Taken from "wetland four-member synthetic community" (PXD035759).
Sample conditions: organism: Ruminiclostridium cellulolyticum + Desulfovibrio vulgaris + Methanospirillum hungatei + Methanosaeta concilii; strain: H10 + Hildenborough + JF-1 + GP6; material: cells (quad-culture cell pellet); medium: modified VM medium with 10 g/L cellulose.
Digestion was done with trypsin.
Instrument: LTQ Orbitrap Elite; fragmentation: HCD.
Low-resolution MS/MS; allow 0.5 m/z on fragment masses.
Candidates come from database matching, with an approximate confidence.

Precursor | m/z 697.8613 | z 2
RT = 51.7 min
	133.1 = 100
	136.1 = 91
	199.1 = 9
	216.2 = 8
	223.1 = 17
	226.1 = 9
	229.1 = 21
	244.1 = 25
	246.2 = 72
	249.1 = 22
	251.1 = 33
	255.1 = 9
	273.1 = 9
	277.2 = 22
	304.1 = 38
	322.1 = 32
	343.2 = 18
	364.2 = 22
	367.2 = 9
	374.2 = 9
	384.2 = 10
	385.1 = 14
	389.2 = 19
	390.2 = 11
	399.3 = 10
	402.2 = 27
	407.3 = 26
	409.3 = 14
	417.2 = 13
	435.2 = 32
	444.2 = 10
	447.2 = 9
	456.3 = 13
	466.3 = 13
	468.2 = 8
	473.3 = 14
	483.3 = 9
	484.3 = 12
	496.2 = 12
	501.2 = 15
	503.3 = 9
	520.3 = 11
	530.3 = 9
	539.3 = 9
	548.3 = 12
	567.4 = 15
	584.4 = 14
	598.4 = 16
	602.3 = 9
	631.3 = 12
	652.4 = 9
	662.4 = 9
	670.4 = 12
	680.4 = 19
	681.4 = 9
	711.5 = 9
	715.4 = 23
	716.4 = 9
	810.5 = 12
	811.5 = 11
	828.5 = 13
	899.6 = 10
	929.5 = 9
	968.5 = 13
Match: GTNEVTLLASYLN
Chance of being right: 0.99
Could also be: none
Mods: none; Error: -0.6 ppm; Bonds covered: 10 of 12; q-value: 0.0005; From protein: Cellulosome anchoring protein cohesin region (Ccel_0728, B8I7V0); Location: 239-251; Neutral mass: 1393.708 Da; Specificity: one end was not made by the enzyme; Order not shown by the fragments: G1-N3
Assigned peaks:
133.1: y1+
246.2: y2+
409.3: y3+
496.2: y4+
567.4: y5+
680.4: y6+
273.1: b3+
402.2: b4+
501.2: b5+
602.3: b6+
715.4: b7+
828.5: b8+
899.6: b9+
229.1: y2-NH3+
662.4: y6-H2O+
255.1: b3-H2O+
384.2: b4-H2O+
385.1: b4-NH3+
483.3: b5-H2O+
484.3: b5-NH3+
584.4: b6-H2O+
810.5: b8-H2O+
968.5: b10-H2O+
374.2: a4+
473.3: a5+
136.1: immonium Y
681.4: y6+ isotope
716.4: b7+ isotope